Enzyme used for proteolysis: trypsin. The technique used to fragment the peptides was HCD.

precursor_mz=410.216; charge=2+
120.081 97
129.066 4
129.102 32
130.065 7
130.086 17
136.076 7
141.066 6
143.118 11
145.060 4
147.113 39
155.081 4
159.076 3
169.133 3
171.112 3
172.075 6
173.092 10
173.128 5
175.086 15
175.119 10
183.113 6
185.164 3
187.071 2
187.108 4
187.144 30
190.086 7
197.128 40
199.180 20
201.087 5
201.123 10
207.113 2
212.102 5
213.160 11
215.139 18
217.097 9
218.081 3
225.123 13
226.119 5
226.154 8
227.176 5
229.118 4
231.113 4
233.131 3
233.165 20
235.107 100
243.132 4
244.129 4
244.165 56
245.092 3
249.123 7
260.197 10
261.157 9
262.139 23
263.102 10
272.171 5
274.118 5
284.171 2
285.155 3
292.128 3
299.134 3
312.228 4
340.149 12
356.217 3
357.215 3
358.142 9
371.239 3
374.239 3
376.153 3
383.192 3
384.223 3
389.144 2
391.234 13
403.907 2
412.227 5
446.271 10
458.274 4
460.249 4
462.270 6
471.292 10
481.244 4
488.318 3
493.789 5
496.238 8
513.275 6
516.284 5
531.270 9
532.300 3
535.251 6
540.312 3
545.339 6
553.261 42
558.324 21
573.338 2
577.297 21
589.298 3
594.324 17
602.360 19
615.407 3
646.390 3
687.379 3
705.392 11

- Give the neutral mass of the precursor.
  That works out to 818.417 Da: (m/z − 1.00728) × 2.

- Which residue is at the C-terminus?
  Lysine [K].

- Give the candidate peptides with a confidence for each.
  ELDAFPK - 99%

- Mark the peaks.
  120.081: imm. F | 129.102: y1-H2O | 130.086: y1-NH3 | 147.113: y1 | 215.139: a2 | 225.123: b2-H2O | 226.154: y2-H2O | 243.132: b2 | 244.165: y2 | 340.149: b3-H2O | 391.234: y3 | 462.270: y4 | 577.297: y5

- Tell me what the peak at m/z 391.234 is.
  The peak at m/z 391.234 comes from y3, that is, the last 3 residues (FPK), charge 1+.

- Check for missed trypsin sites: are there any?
  None present.